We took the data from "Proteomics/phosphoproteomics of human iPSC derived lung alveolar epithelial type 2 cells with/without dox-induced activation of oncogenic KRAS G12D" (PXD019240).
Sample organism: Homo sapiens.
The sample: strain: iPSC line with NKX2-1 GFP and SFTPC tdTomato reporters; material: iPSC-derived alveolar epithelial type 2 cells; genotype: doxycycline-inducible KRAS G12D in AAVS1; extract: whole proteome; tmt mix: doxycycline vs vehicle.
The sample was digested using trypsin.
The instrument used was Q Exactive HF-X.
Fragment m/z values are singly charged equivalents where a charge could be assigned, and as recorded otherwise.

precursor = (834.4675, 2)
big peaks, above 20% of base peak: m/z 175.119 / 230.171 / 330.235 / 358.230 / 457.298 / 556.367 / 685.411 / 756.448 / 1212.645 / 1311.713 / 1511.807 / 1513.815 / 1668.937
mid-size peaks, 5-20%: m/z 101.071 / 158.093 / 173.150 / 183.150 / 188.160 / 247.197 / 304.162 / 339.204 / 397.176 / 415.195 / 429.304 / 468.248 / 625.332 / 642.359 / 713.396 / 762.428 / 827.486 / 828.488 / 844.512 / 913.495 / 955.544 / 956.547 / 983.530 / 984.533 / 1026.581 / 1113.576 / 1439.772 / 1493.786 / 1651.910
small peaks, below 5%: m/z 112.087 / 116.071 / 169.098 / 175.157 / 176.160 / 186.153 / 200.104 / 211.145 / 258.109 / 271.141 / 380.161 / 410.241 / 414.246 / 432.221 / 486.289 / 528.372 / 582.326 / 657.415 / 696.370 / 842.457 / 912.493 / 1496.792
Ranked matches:
1) [TMT6plex]-QVVEAAQAPIQER (very strong, 99%)
Formula: C69[13C]4H123N20[15N]O23 | Theoretical neutral mass: 1666.9205 Da | Intensity explained: 57% | Bonds covered: 11 of 12 | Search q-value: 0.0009 | Organism: Homo sapiens | Observed mass: 1666.920 Da | Order not shown by the fragments: P9-I10
Interpreted peaks: 358.230: b(1), 230.171: intact tag, 457.298: b(2), 175.119: y(1), 330.235: a(1), 756.448: b(5), 685.411: b(4), 556.367: b(3), 1026.581: b(8), 642.359: y(5), 625.332: y(5)-NH3, 429.304: a(2), 339.204: PIQ internal, 713.396: y(6), 183.150: PI-CO internal, 827.486: b(6), 415.195: y(3)-NH3, 983.530: y(9), 468.248: PIQE internal, 158.093: y(1)-NH3, 955.544: b(7), 101.071: immonium Q, 304.162: y(2), 696.370: y(6)-NH3, 211.145: PI internal, 912.493: y(8), 432.221: y(3), 657.415: a(4), 258.109: QE internal, 528.372: a(3), 271.141: AAQ internal, 112.087: immonium R-NH3, 200.104: AQ internal, 169.098: AP internal, 410.241: QAPI internal